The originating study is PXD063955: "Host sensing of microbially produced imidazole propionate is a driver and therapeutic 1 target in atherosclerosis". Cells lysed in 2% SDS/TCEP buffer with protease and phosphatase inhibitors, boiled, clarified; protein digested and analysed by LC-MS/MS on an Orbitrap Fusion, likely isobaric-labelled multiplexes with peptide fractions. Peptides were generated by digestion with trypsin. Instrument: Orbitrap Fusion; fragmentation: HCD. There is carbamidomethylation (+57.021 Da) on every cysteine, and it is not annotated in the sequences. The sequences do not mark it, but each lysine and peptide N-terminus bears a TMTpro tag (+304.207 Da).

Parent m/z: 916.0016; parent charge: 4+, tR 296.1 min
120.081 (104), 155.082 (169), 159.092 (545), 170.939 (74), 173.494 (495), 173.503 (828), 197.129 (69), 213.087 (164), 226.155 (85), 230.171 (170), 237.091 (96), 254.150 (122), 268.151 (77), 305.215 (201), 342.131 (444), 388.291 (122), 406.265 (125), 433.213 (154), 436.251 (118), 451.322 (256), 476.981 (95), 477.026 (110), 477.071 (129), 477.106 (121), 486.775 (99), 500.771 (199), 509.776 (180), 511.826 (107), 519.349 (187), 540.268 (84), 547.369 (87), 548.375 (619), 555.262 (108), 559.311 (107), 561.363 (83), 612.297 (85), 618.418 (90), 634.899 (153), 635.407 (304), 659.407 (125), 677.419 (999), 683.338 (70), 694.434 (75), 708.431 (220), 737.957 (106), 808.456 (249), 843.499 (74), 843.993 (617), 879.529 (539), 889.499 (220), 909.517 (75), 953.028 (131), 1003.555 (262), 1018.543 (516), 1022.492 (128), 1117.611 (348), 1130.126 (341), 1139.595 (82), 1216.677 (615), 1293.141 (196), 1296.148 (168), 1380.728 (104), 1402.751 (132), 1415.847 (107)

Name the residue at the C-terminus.
K, that is, lysine.

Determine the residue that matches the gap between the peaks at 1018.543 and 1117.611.
A residue mass of 99.068, that of valine (V), matches the observed gap of 99.068.

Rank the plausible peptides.
TLGTPDEVVWPGVTSMPDYKPSFPK (98%)

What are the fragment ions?
451.322 (y1), 548.375 (y2), 879.529 (y5), 737.957 (y7²⁺), 843.993 (y9²⁺), 909.517 (y10²⁺), 953.028 (y11²⁺), 1003.555 (y12²⁺), 1130.126 (y15²⁺), 406.265 (b1), 519.349 (b2), 677.419 (b4), 889.499 (b6), 1018.543 (b7), 1117.611 (b8), 1216.677 (b9), 1402.751 (b10), 659.407 (b4-H2O), 155.082 (internal-PG), 213.087 (internal-PD), 254.150 (internal-PGV), 342.131 (internal-PDE), 540.268 (internal-PDEVV), 808.456 (internal-PDYK), 120.081 (imm. F), 159.092 (imm. W), 305.215 (whole tag)

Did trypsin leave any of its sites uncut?
Missed cleavages: none.

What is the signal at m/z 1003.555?
m/z 1003.555, ion y12²⁺, the last 12 residues (TSMPDYKPSFPK), charge 2+.